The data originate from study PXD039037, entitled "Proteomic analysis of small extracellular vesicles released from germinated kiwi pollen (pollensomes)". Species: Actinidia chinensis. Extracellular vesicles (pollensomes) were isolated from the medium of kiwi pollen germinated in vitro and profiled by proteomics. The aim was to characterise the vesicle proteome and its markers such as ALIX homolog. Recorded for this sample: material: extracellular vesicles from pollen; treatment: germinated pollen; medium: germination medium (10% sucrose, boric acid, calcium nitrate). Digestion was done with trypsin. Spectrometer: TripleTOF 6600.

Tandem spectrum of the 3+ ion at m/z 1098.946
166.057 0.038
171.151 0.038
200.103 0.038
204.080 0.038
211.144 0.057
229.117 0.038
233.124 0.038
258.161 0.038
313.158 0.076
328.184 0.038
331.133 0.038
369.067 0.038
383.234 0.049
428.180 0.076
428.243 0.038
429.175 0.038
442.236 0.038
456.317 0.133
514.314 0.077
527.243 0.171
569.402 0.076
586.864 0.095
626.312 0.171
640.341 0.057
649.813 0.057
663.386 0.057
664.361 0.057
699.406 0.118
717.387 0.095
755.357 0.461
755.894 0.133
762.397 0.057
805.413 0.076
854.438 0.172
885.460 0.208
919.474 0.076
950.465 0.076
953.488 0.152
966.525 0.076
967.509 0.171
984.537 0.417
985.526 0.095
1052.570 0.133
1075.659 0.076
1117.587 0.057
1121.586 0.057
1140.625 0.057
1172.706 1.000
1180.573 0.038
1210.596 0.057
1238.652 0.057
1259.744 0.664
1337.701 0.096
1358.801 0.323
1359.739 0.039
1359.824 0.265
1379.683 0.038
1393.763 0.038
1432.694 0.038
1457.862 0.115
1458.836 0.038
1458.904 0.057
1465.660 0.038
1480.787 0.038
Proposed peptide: IVSTLNAGEVPSQDVVEVVVSPPYVFLPLVK (good, 90%)
Modifications: none | Calculated mass: 3293.8163 Da | Share of listed intensity explained: 56% | Bonds covered: 11 of 30 | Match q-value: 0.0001 | Stretches of unproven order: I1-L5, N6-A7, G8-E9, P11-V18, P23-F26, P28-K31
Peak annotations:
* 456.317 = y4
* 569.402 = y5
* 1075.659 = y9
* 1172.706 = y10
* 586.864 = y10(2+)
* 1259.744 = y11
* 1358.801 = y12
* 1457.862 = y13
* 514.314 = b5
* 699.406 = b7
* 885.460 = b9
* 984.537 = b10
* 383.234 = b4-H2O
* 966.525 = b10-H2O
* 967.509 = b10-NH3
* 211.144 = int(LP)
* 229.117 = int(EV)
* 328.184 = int(VVE)
* 428.180 = int(PSQD)
* 527.243 = int(PSQDV)
* 626.312 = int(PSQDVV)